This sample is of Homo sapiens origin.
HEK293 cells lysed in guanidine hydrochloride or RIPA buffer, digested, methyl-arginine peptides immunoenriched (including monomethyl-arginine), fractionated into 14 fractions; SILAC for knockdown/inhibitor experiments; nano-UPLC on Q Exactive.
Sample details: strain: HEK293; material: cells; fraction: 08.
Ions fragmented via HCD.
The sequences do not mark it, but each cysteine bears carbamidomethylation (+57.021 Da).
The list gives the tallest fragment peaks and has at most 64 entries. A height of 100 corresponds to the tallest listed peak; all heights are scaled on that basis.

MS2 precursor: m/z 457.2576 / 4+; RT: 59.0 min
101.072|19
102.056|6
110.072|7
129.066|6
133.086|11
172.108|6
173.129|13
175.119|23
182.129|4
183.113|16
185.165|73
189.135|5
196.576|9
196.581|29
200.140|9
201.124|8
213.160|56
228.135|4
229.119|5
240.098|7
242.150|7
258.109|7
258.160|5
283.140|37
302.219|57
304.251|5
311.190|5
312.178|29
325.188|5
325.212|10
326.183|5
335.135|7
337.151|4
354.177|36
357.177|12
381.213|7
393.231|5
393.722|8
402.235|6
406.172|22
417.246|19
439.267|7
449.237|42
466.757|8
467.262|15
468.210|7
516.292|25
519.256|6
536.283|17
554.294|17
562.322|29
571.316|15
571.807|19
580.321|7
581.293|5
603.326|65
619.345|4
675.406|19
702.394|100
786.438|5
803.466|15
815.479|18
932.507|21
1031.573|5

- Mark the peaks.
  175.119 y1, 312.178 y2, 449.237 y3, 562.322 y4, 675.406 y5, 803.466 y6, 402.235 y6^2, 932.507 y7, 466.757 y7^2, 1031.573 y8, 516.292 y8^2, 580.321 y9^2, 283.140 b3, 354.177 b4, 467.262 b5, 554.294 b6, 786.438 y6-NH3, 393.722 y6-NH3^2, 571.316 y9-H2O^2, 571.807 y9-NH3^2, 337.151 b4-NH3, 536.283 b6-H2O, 326.183 a4, 439.267 a5, 357.177 int QVE, 101.072 immonium Q, 102.056 immonium E, 110.072 immonium H

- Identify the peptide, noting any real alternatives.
    PGQALSLQVEQLLHHR 99%

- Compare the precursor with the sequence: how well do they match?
  Theoretical m/z 457.2562; mass error +3.0 ppm.

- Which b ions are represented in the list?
  b3, b4, b5 and b6.

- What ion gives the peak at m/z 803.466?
  The ion y6 accounts for m/z 803.466: the last 6 residues (QLLHHR), charge 1+.